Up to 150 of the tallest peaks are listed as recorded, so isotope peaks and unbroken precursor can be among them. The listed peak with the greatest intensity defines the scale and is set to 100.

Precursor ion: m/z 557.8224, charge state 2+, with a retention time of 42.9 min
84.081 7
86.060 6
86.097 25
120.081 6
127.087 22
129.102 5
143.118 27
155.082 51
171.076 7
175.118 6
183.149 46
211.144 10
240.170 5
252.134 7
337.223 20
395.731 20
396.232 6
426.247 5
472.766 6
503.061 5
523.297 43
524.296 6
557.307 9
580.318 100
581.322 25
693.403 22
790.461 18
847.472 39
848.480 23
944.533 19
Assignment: GIPGPIGPPGPR
Assignment confidence: about even
Alternatives: GLPGPIGPPGPR (about even)
The sequence fits with Ile and with Leu.
Neutral mass: 1113.630 Da
Identified fragments (first sequence):
m/z 86.10: immonium L/I
m/z 127.09: internal PG-CO
m/z 143.12: a2
m/z 155.08: internal PG
m/z 175.12: y1
m/z 183.15: internal IP-CO
m/z 211.14: internal IP
m/z 240.17: a3
m/z 252.13: internal PGP
m/z 395.73: y8++
m/z 396.23: y8++ 13C
m/z 426.25: y4
m/z 472.77: y10++
m/z 523.30: y5
m/z 524.30: y5 13C
m/z 580.32: y6
m/z 581.32: y6 13C
m/z 693.40: y7
m/z 790.46: y8
m/z 847.47: y9
m/z 848.48: y9 13C
m/z 944.53: y10

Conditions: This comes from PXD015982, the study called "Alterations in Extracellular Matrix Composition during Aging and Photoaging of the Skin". The sample is from Homo sapiens. Cryo-milled skin was extracted step-wise into a cellular fraction (NaCl/CHAPS), a soluble ECM fraction (chaotrope) and an insoluble ECM fraction (CNBr digest). Each fraction was digested by FASP with trypsin and analysed by nanoLC C18 120-min gradient on an LTQ Orbitrap Velos with top-20 CID. The sample: material: skin, hip; extract: insoluble ECM fraction (CNBr digest). Digestion was done with trypsin. Spectrometer: LTQ Orbitrap Velos.